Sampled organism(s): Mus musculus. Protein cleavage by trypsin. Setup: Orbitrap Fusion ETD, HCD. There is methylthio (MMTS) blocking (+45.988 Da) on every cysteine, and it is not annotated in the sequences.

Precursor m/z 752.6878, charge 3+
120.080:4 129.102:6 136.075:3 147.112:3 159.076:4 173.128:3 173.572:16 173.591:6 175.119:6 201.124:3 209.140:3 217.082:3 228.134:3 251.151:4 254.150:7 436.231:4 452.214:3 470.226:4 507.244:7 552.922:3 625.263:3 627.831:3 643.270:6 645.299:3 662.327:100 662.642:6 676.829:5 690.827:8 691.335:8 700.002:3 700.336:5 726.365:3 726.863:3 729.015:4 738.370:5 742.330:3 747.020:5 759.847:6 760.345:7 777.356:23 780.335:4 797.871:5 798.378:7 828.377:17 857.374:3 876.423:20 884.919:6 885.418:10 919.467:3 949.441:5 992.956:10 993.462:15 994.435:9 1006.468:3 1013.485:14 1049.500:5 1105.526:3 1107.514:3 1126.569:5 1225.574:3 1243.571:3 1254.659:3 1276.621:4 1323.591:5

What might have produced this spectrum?
ASLSELHCDKLHVDPENFR
Probability correct: 0.99
Next best: none in contention

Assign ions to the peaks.
y1 175.119
y3 436.231
y5 662.327
y6 777.356
y7 876.423
y8 1013.485
y8++ 507.244
y9 1126.569
y10 1254.659
y10++ 627.831
y12++ 759.847
y13++ 828.377
y14++ 884.919
y15++ 949.441
y16++ 992.956
y17++ 1049.500
y17+++ 700.002
y18+++ 729.015
b2 159.076
b7 738.370
b11 1243.571
b12++ 690.827
b14++ 797.871
y5-NH3 645.299
y11-NH3++ 676.829
b3-H2O 254.150
b5-H2O 470.226
b11-H2O 1225.574
precursor-NH3+++ 747.020
internal SL-CO 173.128
internal SL 201.124
internal SE 217.082
internal LH 251.151
immonium F 120.080
b12++ M+1 691.335
y17+++ M+1 700.336
y12++ M+1 760.345
b14++ M+1 798.378
y14++ M+1 885.418
y16++ M+1 993.462